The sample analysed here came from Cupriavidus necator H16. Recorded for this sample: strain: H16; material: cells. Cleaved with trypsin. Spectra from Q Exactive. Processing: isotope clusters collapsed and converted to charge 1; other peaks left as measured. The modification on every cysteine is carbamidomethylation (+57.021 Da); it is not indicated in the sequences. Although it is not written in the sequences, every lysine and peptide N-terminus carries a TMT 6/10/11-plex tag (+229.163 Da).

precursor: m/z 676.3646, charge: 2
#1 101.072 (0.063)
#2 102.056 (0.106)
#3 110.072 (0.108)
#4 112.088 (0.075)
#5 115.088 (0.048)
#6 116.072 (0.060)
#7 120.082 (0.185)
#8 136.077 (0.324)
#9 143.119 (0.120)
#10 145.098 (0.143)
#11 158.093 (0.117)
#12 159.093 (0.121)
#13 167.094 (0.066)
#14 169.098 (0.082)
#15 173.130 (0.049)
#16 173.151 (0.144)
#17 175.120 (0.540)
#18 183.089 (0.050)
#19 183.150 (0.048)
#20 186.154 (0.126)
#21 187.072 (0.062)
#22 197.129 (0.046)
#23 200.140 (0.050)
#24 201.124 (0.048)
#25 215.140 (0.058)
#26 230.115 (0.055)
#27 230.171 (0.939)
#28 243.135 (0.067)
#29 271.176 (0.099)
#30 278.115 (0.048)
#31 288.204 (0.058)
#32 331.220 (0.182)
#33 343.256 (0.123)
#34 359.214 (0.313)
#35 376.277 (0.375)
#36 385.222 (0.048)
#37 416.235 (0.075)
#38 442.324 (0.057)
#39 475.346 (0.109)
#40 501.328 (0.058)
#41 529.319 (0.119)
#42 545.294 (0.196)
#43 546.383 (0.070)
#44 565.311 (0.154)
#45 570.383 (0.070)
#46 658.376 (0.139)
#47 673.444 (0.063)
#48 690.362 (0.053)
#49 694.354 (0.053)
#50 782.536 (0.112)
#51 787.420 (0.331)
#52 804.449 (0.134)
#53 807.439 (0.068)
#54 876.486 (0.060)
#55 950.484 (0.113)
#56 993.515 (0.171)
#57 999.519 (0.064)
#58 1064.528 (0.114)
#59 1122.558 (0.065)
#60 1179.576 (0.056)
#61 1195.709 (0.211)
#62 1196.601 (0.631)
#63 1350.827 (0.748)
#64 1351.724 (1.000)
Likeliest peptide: EWIEYNIR
Match confidence: confident, 99%
Close rivals: none found
Modifications: only the fixed ones
Monoisotopic mass: 1350.7135 Da
Intensity explained: 51%
Bond coverage: 7 of 7
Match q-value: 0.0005
Observed mass: 1350.715 Da
Peak labels: 102.056: immonium E, 112.088: immonium R-NH3, 136.077: immonium Y, 158.093: y1-NH3, 159.093: immonium W, 175.120: y1, 230.171: whole tag, 271.176: y2-NH3, 288.204: y2, 331.220: a1, 359.214: b1, 385.222: y3-NH3, 545.294: b2, 565.311: y4, 658.376: b3, 694.354: y5, 787.420: b4, 807.439: y6, 950.484: b5, 993.515: y7, 1064.528: b6, 1351.724: precursor